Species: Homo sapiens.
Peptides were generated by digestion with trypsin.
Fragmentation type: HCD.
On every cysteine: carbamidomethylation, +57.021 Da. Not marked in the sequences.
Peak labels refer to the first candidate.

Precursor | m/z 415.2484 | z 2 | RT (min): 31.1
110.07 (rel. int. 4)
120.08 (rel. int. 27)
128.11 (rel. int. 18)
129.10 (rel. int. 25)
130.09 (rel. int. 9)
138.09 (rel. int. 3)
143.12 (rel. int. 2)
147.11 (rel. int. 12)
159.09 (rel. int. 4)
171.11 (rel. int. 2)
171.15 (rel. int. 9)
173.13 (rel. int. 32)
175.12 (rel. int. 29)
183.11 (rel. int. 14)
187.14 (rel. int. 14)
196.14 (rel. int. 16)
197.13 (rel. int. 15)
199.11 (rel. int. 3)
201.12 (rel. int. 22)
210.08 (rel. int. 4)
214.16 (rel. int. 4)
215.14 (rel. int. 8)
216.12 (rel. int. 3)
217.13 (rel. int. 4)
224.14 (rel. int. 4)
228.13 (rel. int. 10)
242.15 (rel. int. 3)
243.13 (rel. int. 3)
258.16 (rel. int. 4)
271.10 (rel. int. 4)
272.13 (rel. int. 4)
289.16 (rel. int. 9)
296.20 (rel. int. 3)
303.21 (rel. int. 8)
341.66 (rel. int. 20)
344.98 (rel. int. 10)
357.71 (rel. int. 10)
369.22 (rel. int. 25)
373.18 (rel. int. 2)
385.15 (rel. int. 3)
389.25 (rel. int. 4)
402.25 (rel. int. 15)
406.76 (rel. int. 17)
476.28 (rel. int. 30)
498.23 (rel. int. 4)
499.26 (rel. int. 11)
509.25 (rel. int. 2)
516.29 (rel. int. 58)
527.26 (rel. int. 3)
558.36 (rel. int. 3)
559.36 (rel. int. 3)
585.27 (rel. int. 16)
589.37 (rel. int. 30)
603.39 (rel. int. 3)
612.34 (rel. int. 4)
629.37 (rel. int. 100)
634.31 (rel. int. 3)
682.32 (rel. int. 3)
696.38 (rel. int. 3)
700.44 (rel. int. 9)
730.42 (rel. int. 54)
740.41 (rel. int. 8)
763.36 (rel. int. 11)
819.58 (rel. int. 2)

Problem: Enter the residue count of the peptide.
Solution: It contains 7 residues.

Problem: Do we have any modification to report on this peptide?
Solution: None.

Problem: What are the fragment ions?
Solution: a2 at 173.13 | y1 at 175.12 | b2-H2O at 183.11 | internal-TL-CO at 187.14 | internal-TL-H2O at 197.13 | b2 at 201.12 | internal-TL at 215.14 | internal-LN at 228.13 | y2-NH3 at 272.13 | y2 at 289.16 | b3-H2O at 296.20 | y3 at 402.25 | y4-NH3 at 499.26 | y4 at 516.29 | y5-NH3 at 612.34 | y5 at 629.37 | y6 at 730.42

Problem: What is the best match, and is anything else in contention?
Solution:
- VTLNINR - very strong, 99%

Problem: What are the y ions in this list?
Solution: y1, y2, y3, y4, y5 and y6.